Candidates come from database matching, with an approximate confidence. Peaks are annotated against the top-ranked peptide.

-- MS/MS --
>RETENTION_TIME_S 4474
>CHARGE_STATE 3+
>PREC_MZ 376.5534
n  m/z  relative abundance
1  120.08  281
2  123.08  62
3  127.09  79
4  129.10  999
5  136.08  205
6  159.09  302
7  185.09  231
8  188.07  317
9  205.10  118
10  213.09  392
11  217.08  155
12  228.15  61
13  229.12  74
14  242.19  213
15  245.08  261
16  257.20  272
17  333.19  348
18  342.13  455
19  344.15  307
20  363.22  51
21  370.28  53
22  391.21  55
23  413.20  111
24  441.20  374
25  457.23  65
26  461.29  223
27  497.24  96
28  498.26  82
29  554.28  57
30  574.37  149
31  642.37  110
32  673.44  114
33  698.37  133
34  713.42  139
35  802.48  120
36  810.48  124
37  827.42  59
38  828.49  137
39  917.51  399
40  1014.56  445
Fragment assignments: y1 at 205.10; y2 at 333.19; y3 at 461.29; y4 at 574.37; y5 at 673.44; y6 at 802.48; y7 at 917.51; y8 at 1014.56; b5 at 554.28; internal PDE at 342.13; internal DEV at 344.15; internal IKK at 370.28; internal PDEV at 441.20; internal DEVI at 457.23; Imm-W at 159.09
Assignment: IPDEVIKKW, 99%
Calculated mass: 1126.6386 Da; Intensity explained: 43%; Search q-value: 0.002; Taxon: Homo sapiens; Observed mass: 1126.638 Da

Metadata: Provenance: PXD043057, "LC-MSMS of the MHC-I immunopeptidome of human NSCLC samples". Material from Homo sapiens was analysed. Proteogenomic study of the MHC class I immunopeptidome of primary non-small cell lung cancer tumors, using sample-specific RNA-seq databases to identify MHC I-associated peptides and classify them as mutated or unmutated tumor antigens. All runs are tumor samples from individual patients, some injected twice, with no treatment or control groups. Experimental condition: material: lung tumor tissue; clinical group: non-small cell lung carcinoma; extract: MHC class I immunoprecipitation (W6/32), eluted peptides. Take into account that no protease digestion was applied to these peptides. The instrument in this experiment was orbitrap.